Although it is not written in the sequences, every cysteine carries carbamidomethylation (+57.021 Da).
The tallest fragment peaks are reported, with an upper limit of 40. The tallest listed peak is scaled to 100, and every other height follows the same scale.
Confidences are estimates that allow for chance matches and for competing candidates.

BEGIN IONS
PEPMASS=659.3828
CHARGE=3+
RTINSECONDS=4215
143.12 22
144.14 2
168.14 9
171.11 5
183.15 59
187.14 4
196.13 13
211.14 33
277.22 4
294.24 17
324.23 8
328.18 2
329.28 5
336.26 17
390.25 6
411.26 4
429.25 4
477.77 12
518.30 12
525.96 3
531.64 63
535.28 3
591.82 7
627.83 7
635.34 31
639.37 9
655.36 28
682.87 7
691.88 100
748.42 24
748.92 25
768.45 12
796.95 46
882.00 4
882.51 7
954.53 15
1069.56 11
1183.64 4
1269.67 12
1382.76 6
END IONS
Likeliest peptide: GRGIPILSLDWLHQSRK
Conf.: very likely, 90%
Mods: none | Theoretical neutral mass: 1975.1116 Da | Precursor error: +7.6 ppm | Intensity explained: 77% | Protein: Mediator of DNA damage checkpoint protein 1 (MDC1, Q14676) | Location: 1942-1958 | Taxon: Homo sapiens | Observed mass: 1975.127 Da
Fragment assignments:
  390.25 y3+
  518.30 y4+
  655.36 y5+
  328.18 y5++
  768.45 y6+
  954.53 y7+
  477.77 y7++
  1069.56 y8+
  535.28 y8++
  591.82 y9++
  1269.67 y10+
  635.34 y10++
  1382.76 y11+
  691.88 y11++
  748.42 y12++
  796.95 y13++
  882.00 y15++
  682.87 y11-H2O++
  143.12 int GI-CO
  171.11 int GI
  183.15 int IP-CO
  211.14 int IP
  324.23 int IPI
  411.26 int PILS
  639.37 int PILSLD
  748.92 y12++ 13C
  882.51 y15++ 13C

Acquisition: Biological source: Homo sapiens. Conditions of this sample: strain: U2OS; treatment: hydroxyurea; time: 2 h; extract: His10-SUMO-2 conjugate purification (denaturing). Fragmentation: HCD.